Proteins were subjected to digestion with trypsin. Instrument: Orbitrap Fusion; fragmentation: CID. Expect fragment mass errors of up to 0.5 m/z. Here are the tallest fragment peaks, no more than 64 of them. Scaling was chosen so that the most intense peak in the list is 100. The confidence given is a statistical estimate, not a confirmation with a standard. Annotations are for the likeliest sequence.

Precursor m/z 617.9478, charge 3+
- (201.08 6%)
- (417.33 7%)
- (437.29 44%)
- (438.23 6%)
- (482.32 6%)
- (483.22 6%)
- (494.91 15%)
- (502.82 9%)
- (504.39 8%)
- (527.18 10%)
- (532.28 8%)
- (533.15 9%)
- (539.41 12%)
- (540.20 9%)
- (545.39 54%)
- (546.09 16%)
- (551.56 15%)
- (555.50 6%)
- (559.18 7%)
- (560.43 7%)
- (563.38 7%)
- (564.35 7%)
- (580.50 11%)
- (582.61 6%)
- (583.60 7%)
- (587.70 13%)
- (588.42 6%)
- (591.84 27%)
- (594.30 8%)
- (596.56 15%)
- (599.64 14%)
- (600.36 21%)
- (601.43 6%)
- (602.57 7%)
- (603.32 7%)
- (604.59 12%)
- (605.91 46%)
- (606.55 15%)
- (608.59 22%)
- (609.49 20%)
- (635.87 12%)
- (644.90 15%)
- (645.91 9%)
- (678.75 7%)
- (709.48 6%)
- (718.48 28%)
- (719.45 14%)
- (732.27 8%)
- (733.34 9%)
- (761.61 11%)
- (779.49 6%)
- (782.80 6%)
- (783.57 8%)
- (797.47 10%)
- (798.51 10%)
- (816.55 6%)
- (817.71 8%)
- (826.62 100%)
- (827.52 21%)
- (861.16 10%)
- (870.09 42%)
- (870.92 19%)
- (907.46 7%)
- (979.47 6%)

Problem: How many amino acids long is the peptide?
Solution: A total of 15 residues.

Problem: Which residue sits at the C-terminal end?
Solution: Arginine, symbol R.

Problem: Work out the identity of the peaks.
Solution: 826.62 y13 2+; 545.39 y13-H2O 3+; 437.29 y7 2+; 870.09 y14 2+; 718.48 y11 2+; 644.90 y10 2+ or b11-H2O 2+; 596.56 b10 2+; 494.91 y8 2+; 551.56 y13 3+; 580.50 y14 3+; 417.33 b4; 979.47 b8; 782.80 y12 2+; 201.08 b2

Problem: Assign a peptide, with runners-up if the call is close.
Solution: LSSEFNWDPDDHHPR
ID confidence: 0.99